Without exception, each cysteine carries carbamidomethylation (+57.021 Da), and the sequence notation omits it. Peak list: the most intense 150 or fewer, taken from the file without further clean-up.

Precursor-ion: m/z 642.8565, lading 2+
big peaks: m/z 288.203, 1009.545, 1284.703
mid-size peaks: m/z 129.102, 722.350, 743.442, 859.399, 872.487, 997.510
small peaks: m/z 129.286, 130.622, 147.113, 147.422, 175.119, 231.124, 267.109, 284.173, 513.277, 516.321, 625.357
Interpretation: FKHENIIDIR
Probability: 0.99
Mods: none
Theoretical neutral mass: 1283.6986 Da
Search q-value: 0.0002
Observed mass: 1283.698 Da
Fragment matches: [(175.12, "y1"), (267.11, "internal HE"), (288.20, "y2"), (516.32, "y4"), (743.44, "y6"), (872.49, "y7"), (997.51, "b8"), (1009.55, "y8"), (1284.70, "parent")]

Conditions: Species in the dataset: Spodoptera frugiperda and Trichoplusia ni. Conditions of this sample: strain: High Five; material: cells; extract: tryptic peptides, high pH reversed-phase prefractionated; method: MaxQuant Andromeda peak list, HCD FTMS. The sample was digested using trypsin. The software merged each recognised isotope cluster into one peak at charge 1.